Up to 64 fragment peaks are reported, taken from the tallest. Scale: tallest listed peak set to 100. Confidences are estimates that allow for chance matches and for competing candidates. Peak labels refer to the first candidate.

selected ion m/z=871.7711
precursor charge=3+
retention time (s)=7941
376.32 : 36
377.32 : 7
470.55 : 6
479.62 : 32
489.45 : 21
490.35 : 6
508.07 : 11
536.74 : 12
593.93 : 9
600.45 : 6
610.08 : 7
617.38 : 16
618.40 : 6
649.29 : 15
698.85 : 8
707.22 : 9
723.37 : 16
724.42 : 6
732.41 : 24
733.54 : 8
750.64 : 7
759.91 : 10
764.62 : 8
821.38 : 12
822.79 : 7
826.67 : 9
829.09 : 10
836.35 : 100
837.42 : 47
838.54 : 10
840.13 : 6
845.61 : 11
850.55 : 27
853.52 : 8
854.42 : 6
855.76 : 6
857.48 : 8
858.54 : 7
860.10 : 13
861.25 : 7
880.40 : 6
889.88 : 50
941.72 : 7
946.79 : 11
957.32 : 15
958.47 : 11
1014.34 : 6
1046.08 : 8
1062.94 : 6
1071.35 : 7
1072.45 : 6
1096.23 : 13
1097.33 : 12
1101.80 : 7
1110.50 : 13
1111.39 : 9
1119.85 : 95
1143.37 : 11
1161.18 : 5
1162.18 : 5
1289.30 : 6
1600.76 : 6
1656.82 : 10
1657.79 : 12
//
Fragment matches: 376.32 (y1), 377.32 (y1 M+1), 479.62 (y6²⁺), 489.45 (y2), 490.35 (y2 M+1), 508.07 (y7²⁺), 536.74 (y8²⁺), 593.93 (y9²⁺), 600.45 (y3-NH3), 610.08 (b3), 617.38 (y3), 618.40 (y3 M+1), 723.37 (b4), 724.42 (b4 M+1), 732.41 (y4), 733.54 (y4 M+1), 829.09 (b13²⁺), 836.35 (b5), 837.42 (b5 M+1), 880.40 (y14-H2O²⁺), 889.88 (y14²⁺), 941.72 (b15²⁺), 957.32 (y6), 958.47 (y6 M+1), 1062.94 (b17²⁺), 1110.50 (b18-H2O²⁺), 1119.85 (b18²⁺), 1656.82 (b13), 1657.79 (b13 M+1)
Top hit: [+229.1629]-YGC[+57.0215]ILPYSDEDGGPQDQLK[+229.1629]
Confidence: 99%
Molecular formula: C109[13C]8H179N25[15N]2O38S
Monoisotopic mass: 2612.2834 Da
Error: +3.1 ppm
Share of listed intensity explained: 66%
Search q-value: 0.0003
Stretches of unproven order: Y1-C3, P6-E10, P14-Q15

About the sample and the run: The sample derives from Homo sapiens. Sample conditions: run type: fraction series; material: hiPSC-derived pancreatic endocrine cells and adult pancreatic islets (mixed in TMT pool); extract: basic pH reversed-phase peptide fraction. Protease: trypsin. Instrument: Orbitrap Fusion (fragmentation by CID). Fragment tolerance: 0.5 m/z.